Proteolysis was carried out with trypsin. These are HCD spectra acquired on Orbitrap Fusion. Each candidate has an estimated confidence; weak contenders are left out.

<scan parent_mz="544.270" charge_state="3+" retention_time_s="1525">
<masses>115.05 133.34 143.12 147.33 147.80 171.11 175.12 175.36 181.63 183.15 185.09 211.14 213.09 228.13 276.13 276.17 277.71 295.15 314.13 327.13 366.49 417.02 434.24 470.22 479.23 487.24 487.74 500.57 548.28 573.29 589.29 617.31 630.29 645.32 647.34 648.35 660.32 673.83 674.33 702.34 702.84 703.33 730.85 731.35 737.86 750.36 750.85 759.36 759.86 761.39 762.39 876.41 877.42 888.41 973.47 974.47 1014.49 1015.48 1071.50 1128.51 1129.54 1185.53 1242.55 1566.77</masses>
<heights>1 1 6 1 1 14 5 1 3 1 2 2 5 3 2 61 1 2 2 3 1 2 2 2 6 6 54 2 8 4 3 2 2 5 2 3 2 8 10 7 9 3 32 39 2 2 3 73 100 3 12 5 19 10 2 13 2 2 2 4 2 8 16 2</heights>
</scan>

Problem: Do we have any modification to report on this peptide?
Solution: No.

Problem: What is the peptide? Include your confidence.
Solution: LGGGGGSTRPMAPTDTR (99%)

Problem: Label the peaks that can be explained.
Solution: y1 = 175.12, y2 = 276.17, y5 = 589.29, y5++ = 295.15, y10++ = 573.29, y12++ = 645.32, y13++ = 673.83, y14++ = 702.34, y15++ = 730.85, y16++ = 759.36, b2 = 171.11, b3 = 228.13, y16-NH3++ = 750.85, a2 = 143.12, int PTD = 314.13, y13++ isotope = 674.33, y14++ isotope = 702.84, y15++ isotope = 731.35, y16++ isotope = 759.86
Probably co-isolated: IPDNVNSATR (2+), giving b2 = 211.14, y4 = 434.24, y5 = 548.28, y6 = 647.34, y7 = 761.39, y9 = 973.47